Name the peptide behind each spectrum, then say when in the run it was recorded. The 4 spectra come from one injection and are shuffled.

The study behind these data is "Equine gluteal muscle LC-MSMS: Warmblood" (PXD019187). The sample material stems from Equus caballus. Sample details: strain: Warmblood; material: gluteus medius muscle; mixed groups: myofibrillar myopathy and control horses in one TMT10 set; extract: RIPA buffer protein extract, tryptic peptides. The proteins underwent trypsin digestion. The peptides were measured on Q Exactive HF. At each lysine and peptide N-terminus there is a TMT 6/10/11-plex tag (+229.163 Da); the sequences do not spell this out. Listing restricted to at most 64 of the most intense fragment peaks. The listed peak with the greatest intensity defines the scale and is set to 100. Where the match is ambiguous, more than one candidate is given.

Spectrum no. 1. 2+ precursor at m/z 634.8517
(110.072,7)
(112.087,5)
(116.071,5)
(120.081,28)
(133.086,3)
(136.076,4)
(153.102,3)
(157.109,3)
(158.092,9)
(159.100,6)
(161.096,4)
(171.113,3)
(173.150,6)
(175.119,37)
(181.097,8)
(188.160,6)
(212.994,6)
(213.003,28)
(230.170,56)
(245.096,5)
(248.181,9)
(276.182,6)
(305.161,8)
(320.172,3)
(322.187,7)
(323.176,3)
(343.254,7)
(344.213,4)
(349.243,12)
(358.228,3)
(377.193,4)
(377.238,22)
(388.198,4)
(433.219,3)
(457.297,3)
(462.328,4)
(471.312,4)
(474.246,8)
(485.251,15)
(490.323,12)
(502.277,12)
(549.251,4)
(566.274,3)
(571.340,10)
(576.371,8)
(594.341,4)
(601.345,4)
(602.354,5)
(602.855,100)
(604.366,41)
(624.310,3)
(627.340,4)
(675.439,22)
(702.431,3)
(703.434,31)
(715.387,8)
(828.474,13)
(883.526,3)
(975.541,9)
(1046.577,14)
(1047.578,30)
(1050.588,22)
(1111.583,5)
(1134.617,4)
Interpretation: FLNVPM[+15.9949]FR - 99%
What each peak is: 112.09 (imm(R-NH3)), 120.08 (imm(F)), 157.11 (y1-H2O), 158.09 (y1-NH3), 175.12 (y1), 230.17 (whole tag), 305.16 (y2-NH3), 322.19 (y2), 349.24 (a1), 377.24 (b1), 462.33 (a2), 490.32 (b2), 502.28 (y4-CH4SO), 549.25 (y4-NH3), 566.27 (y4), 576.37 (a3), 601.35 (y5-CH4SO), 602.86 (precursor-CH4SO++), 604.37 (b3), 675.44 (a4), 703.43 (b4), 715.39 (y6-CH4SO), 828.47 (y7-CH4SO), 883.53 (b6-CH4SO)
tR = 74.7 min

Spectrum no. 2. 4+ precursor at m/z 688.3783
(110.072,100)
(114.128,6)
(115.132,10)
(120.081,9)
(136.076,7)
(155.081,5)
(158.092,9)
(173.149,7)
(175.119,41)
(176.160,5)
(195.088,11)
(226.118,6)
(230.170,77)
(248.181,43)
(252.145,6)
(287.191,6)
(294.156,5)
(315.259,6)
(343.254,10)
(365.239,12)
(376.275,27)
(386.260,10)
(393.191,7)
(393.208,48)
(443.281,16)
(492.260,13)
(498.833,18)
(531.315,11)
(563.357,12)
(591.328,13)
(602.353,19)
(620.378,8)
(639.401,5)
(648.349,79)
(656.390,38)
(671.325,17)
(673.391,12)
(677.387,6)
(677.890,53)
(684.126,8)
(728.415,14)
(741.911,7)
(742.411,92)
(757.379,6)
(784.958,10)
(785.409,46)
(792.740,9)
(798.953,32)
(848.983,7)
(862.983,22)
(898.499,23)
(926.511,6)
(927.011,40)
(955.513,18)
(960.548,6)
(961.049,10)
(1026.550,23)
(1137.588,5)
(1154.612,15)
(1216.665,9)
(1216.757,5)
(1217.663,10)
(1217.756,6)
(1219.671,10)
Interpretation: GVGPVKENDEIQAGIHGVVSMR - 99%
What each peak is: 110.07 (imm(H)), 155.08 (internal GP), 158.09 (y1-NH3), 175.12 (y1), 195.09 (internal HG), 230.17 (whole tag), 287.19 (b1), 294.16 (internal HGV), 386.26 (b2), 393.19 (y3), 393.21 (y7++), 443.28 (b3), 492.26 (y4), 498.83 (b6++), 563.36 (b7++), 591.33 (y5), 620.38 (b8++), 639.40 (b5), 648.35 (y6), 677.89 (b9++), 684.13 (precursor-NH3++++), 742.41 (b10++), 785.41 (y7), 798.95 (b11++), 862.98 (b12++), 898.50 (y8), 927.01 (b14++), 955.51 (y9), 1026.55 (y10), 1137.59 (y11-NH3), 1154.61 (y11)
tR = 62.8 min

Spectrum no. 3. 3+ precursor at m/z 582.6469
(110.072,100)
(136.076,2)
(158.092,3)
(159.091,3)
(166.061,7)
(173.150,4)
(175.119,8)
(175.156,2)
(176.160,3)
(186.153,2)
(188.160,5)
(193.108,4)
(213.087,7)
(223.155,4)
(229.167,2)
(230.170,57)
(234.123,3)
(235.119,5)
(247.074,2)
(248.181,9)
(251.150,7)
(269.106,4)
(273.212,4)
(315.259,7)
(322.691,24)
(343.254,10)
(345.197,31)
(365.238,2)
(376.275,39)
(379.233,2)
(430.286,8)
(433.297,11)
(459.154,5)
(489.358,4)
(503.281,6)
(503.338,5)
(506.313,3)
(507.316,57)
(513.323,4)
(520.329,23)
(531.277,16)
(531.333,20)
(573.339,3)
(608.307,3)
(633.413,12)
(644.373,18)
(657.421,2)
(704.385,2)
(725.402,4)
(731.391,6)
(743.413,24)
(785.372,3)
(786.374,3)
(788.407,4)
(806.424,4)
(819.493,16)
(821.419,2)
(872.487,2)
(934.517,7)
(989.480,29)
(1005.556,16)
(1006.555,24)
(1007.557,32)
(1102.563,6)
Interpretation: ISTPDMDLHMK - 99%
What each peak is: 110.07 (imm(H)), 213.09 (internal PD), 223.16 (internal LH-CO), 230.17 (whole tag), 247.07 (internal DM), 251.15 (internal LH), 269.11 (internal HM), 315.26 (a1), 322.69 (y3++), 343.25 (b1), 376.28 (y1), 379.23 (y4++), 430.29 (b2), 459.15 (internal PDMD), 503.34 (a3), 507.32 (y2), 513.32 (b3-H2O), 531.33 (b3), 608.31 (y8++), 644.37 (y3), 725.40 (b5-H2O), 743.41 (b5), 872.49 (y5), 989.48 (b7), 1102.56 (b8)
tR = 60.3 min

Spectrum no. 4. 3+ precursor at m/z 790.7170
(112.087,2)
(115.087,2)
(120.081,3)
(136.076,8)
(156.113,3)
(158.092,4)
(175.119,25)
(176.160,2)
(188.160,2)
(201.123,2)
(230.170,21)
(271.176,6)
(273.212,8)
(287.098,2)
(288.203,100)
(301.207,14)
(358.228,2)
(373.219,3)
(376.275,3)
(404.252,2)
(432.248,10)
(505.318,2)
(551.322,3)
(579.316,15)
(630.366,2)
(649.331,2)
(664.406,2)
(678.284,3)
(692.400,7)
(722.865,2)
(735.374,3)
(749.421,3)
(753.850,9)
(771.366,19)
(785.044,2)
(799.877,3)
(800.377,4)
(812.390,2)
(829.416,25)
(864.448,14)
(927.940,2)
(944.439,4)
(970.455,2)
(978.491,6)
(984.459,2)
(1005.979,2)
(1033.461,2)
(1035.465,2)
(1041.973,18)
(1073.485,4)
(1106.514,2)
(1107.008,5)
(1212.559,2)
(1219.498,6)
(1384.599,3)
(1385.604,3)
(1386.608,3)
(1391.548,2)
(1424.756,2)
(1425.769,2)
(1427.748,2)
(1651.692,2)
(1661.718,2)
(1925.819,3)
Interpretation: AMFLGDNYREDGPTGNDIR - 99%
What each peak is: 112.09 (imm(R-NH3)), 120.08 (imm(F)), 136.08 (imm(Y)), 158.09 (y1-NH3), 175.12 (y1), 230.17 (whole tag), 271.18 (y2-NH3), 273.21 (a1), 287.10 (internal GDN), 288.20 (y2), 301.21 (b1), 404.25 (a2), 432.25 (b2), 551.32 (a3), 579.32 (b3), 649.33 (b9++), 664.41 (a4), 692.40 (b4), 749.42 (b5), 753.85 (y13++), 771.37 (b11++), 785.04 (precursor-NH3+++), 799.88 (b12++), 800.38 (b12++ 13C), 812.39 (y8-NH3), 829.42 (y8), 864.45 (b6), 944.44 (y9), 978.49 (b7), 984.46 (b16++), 1033.46 (b17-NH3++), 1035.47 (y18++), 1041.97 (b17++), 1073.49 (y10), 1212.56 (y11-NH3), 1661.72 (y15-NH3)
tR = 61.1 min